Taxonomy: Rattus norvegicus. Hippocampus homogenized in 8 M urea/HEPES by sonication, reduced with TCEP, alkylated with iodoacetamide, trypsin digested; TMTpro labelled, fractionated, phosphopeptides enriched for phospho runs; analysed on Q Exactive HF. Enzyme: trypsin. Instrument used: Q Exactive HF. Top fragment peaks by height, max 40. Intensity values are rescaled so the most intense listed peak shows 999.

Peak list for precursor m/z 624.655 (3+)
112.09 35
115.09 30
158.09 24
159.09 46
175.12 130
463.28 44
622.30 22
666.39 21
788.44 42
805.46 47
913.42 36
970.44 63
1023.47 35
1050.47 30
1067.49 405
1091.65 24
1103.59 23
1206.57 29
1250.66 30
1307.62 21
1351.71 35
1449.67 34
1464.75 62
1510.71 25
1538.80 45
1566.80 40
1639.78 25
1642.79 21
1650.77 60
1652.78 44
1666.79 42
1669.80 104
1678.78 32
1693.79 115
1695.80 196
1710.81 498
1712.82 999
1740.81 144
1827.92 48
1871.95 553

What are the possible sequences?
(+304.21)-TGWRPGSGFTNTMR
Probability: 99%

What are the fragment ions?
175.12 is y1; 622.30 is y5; 913.42 is y8; 970.44 is y9; 1067.49 is y10; 463.28 is b2; 805.46 is b4; 1103.59 is b8; 1250.66 is b9; 1351.71 is b10; 1566.80 is b12; 158.09 is y1-NH3; 1050.47 is y10-NH3; 1206.57 is y11-NH3; 1449.67 is y13-NH3; 788.44 is b4-NH3; 1538.80 is a12; 1871.95 is prec; 112.09 is immonium R-NH3; 159.09 is immonium W

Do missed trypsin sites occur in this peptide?
Missed sites: 0.

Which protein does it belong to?
Pyruvate kinase PKM (Pkm, P11980), residues 513 to 526; it is shared, with other genes numbering 3.

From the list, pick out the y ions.
y1, y5, y8, y9 and y10.